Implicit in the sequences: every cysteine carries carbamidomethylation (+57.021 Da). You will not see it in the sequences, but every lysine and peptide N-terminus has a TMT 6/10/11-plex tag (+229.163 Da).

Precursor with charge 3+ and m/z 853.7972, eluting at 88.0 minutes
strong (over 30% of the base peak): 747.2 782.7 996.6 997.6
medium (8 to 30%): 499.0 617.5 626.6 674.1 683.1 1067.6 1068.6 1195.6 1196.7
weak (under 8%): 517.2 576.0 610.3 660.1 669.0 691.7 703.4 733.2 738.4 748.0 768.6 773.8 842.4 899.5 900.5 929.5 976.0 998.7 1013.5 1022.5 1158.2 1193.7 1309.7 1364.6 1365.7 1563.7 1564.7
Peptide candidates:
- GHVSPAEDQTIQAPPVSVSALAR (99%)
PTMs: only the fixed ones; Theoretical neutral mass: 2558.3656 Da; Mass error: +1.6 ppm; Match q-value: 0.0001; Source protein: Run domain Beclin-1-interacting and cysteine-rich domain-containing protein (RUBCN, Q92622); Protein positions: 263-285; Residues whose order the peaks leave open: G1-S4, P5-D8, P15-V16, S17-R23
Ion assignments: 499.0 = y10^2; 576.0 = b9^2; 610.3 = b4; 617.5 = b10-H2O^2; 626.6 = b10^2; 674.1 = b11-H2O^2; 683.1 = b11^2; 703.4 = y7; 747.2 = b12^2; 782.7 = b13^2; 899.5 = y9; 900.5 = y9 13C; 996.6 = y10; 997.6 = y10 13C; 1022.5 = b8; 1067.6 = y11; 1195.6 = y12; 1364.6 = b11; 1365.7 = b11 13C; 1563.7 = b13

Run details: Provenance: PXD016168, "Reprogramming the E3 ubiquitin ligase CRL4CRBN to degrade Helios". Sample organism: Homo sapiens. Sample conditions: run type: fraction series; strain: Jurkat; material: cells; health: T-cell acute lymphoblastic leukemia cell line; time: 4 hours; tmt channels: vehicle (DMSO) x3, ALV1 1 µM, ALV2 1 µM; fraction: 6. Proteins were digested with trypsin. The measurements used Orbitrap Fusion Lumos as the mass spectrometer and CID for fragmentation. Fragments were measured at unit resolution, so match them within 0.5 m/z.